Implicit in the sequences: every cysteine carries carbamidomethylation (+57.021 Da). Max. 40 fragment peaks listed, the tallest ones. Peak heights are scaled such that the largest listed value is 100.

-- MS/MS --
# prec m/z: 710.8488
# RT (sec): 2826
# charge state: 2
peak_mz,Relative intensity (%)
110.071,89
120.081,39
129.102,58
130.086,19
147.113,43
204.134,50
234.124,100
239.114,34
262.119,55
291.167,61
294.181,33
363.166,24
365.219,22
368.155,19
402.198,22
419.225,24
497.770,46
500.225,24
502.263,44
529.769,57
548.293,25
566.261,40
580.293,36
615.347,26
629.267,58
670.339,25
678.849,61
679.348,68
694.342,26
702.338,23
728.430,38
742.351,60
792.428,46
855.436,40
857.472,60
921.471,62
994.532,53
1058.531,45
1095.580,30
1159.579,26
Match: NFTHELIM[+15.9949]QSGK, firm
Elemental formula: C61H97N17O20S
Precursor mass error: +1.0 ppm
Bond coverage: 10 of 11
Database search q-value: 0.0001
Organism: Dehalobacter restrictus
Residues the ladder does not order: N1-F2
Marked peaks: a2 (234.124) | immonium H (110.071) | y6 (679.348) | y8 (921.471) | p-CH4SO^2 (678.849) | y3 (291.167) | b6 (742.351) | y8-CH4SO (857.472) | b5 (629.267) | y1-H2O (129.102) | y9^2 (529.769) | b2 (262.119) | y9-CH4SO (994.532) | y2 (204.134) | y9-CH4SO^2 (497.770) | y7 (792.428) | y9 (1058.531) | y5-CH4SO (502.263) | y1 (147.113) | y5 (566.261) | b7 (855.436) | immonium F (120.081) | y7-CH4SO (728.430) | y10^2 (580.293) | internal TH (239.114) | y10-CH4SO (1095.580) | y10 (1159.579) | y6-CH4SO (615.347) | y10-CH4SO^2 (548.293) | b4 (500.225) | y4 (419.225) | b3 (363.166) | p-NH3^2 (702.338) | y4-NH3 (402.198) | y1-NH3 (130.086) | internal THE (368.155)

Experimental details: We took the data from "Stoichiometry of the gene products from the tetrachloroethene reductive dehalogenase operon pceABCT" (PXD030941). Sample organism: Dehalobacter restrictus. Cell-free extracts and soluble and membrane fractions from cultures grown on H2 with tetrachloroethene were analysed by discovery shotgun proteomics. These runs guided peptide selection for a targeted, heavy-peptide quantification. Proteolytic enzyme: trypsin. Instrument used: Orbitrap Exploris 480. Fragmentation used: HCD.